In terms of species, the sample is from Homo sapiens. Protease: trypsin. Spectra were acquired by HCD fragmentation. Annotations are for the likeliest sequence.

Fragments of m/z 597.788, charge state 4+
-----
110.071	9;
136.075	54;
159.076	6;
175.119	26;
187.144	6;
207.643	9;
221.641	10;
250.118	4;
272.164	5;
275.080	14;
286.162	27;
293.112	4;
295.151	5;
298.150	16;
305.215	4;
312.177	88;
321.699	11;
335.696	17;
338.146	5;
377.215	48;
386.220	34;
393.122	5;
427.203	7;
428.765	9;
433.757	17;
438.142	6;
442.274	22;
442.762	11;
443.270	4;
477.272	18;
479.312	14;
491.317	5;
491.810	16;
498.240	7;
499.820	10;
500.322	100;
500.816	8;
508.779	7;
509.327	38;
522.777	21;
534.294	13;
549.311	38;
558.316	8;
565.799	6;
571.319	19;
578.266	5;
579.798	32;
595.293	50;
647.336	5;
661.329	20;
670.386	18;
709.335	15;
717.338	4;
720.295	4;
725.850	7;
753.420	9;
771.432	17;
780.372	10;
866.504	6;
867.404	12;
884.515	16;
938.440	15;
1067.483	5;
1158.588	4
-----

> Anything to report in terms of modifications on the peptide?
Yes, this peptide carries a TMTpro tag on the N-terminus and carbamidomethylation on C6.

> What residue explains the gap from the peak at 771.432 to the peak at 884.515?
The gap is 113.083, which matches leucine or isoleucine (L/I), residue mass 113.084.

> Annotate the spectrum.
- 312.177: y2
- 136.075: Y immonium
- 595.293: y5
- 377.215: b4-H2O^2+
- 386.220: b4^2+
- 579.798: b7^2+
- 286.162: b2^2+
- 175.119: y1
- 442.274: b1
- 522.777: b6^2+
- 661.329: b8^2+
- 571.319: b2
- 670.386: b3
- 771.432: b4
- 433.757: b5-H2O^2+
- 335.696: b3^2+
- 884.515: b5
- 298.150: y5^2+
- 709.335: y6
- 938.440: y9
- 275.080: int C[+57.0215]N
- 867.404: y8
- 442.762: b5^2+
- 221.641: b1^2+
- 780.372: y7
- 110.071: H immonium
- 753.420: b4-H2O
- 427.203: y3
- 498.240: y4
- 725.850: b9^2+
- 866.504: b5-H2O
- 438.142: int C[+57.0215]NY
- 159.076: int AS
- 1067.483: y10
- 578.266: y5-NH3
- 295.151: y2-NH3
- 305.215: intact tag
- 717.338: b9-NH3^2+
- 293.112: int YE
- 1158.588: b7

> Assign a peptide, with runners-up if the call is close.
[+304.2071]-HEVTIC[+57.0215]NYEASANPADHR
Probability correct: 0.99

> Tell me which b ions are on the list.
b1, b2, b3, b4, b5, b6, b7, b8 and b9.

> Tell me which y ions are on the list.
y1, y2, y3, y4, y5, y6, y7, y8, y9 and y10.